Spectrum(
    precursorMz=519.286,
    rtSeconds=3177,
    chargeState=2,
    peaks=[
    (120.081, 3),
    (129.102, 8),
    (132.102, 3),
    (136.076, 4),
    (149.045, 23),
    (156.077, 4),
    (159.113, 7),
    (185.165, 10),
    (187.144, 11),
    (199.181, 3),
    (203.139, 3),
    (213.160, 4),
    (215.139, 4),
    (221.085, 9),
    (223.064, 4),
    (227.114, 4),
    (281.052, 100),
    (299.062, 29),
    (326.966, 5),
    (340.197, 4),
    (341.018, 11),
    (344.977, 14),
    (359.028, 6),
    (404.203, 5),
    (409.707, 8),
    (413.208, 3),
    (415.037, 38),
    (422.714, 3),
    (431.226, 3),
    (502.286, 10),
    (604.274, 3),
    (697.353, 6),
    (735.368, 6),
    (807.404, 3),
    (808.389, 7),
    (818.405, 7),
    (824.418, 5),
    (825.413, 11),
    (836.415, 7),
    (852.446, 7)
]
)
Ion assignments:
| m/z | ion |
|---|---|
| 156.077 | y1 +H |
| 227.114 | y2 +A |
| 340.197 | y3 +L |
| 697.353 | y6 +DEI |
| 825.413 | y7 +Q |
| 413.208 | y7++ |
| 213.160 | b2 +IV |
| 807.404 | y7-H2O |
| 808.389 | y7-NH3 |
| 404.203 | y7-H2O++ |
| 185.165 | a2 |
Candidate: IVQDEILAH - 98%
PTMs: none
Chemical formula: C46H76N12O15
Matched intensity: 15%
Bonds covered: 5 of 8
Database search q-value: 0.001
Protein match: DNA-directed RNA polymerases I and III subunit RPAC1 (POLR1C, O15160)

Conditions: The sample under study is from Homo sapiens. Sample conditions: material: primary tumor tissue (colon); clinical group: colorectal adenocarcinoma; extract: HLA class I peptides (W6/32 immunoprecipitation). Digestion: none; peptides measured without protease treatment. Mass spectrometer: Orbitrap Ascend.